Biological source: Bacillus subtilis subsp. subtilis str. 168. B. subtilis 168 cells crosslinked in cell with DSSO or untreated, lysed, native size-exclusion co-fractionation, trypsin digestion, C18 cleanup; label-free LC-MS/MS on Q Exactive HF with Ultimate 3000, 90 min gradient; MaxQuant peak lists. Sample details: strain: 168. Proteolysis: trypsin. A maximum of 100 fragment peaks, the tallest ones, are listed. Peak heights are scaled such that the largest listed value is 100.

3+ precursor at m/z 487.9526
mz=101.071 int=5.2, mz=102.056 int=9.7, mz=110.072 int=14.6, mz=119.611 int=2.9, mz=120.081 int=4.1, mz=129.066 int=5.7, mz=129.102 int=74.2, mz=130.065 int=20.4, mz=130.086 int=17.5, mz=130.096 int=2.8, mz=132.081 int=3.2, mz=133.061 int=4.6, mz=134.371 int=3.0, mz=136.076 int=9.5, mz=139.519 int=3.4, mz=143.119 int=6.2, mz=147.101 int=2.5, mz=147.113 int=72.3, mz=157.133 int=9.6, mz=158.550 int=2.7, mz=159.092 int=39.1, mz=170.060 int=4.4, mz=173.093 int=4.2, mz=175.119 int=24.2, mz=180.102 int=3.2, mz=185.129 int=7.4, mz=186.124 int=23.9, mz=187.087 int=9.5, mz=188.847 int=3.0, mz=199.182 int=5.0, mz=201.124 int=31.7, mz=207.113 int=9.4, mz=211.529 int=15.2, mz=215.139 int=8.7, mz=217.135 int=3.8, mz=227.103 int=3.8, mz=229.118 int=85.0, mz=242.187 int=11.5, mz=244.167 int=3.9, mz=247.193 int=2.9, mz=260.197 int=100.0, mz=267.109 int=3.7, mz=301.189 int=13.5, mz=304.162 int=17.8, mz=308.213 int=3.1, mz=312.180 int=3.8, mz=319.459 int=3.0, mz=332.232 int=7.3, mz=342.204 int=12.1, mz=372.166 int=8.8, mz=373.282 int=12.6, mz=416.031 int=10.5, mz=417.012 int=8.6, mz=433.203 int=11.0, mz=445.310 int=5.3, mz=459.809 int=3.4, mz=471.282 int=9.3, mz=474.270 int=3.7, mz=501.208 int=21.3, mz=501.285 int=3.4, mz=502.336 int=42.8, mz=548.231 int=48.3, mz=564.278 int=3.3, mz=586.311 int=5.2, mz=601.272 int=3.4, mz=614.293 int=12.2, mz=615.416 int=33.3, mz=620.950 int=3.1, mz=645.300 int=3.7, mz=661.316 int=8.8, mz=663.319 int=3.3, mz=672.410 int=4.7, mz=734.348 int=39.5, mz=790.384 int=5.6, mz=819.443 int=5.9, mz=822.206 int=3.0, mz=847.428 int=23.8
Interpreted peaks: 102.056 [a1+], 120.081 [immonium F], 129.102 [y1-H2O+], 130.086 [y1-NH3+], 147.113 [y1+], 308.213 [y6++], 332.232 [y3+], 445.310 [y4+], 502.336 [y5+], 615.416 [y6+], 645.300 [b5-H2O+], 663.319 [b5+], 734.348 [b6+], 847.428 [b7+]
Rank 1: ERFETAILGLGKK
Estimated confidence: 0.98
Also possible: none
Chemical formula: C66H112N18O19 | Intensity explained: 31% | Bond coverage: 7 of 12 | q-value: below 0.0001 | Protein: 33 kDa chaperonin (hslO, P37565) | Organism: Bacillus subtilis | Neutral mass: 1460.836 Da | Residues whose order the peaks leave open: E1-T5, G11-K12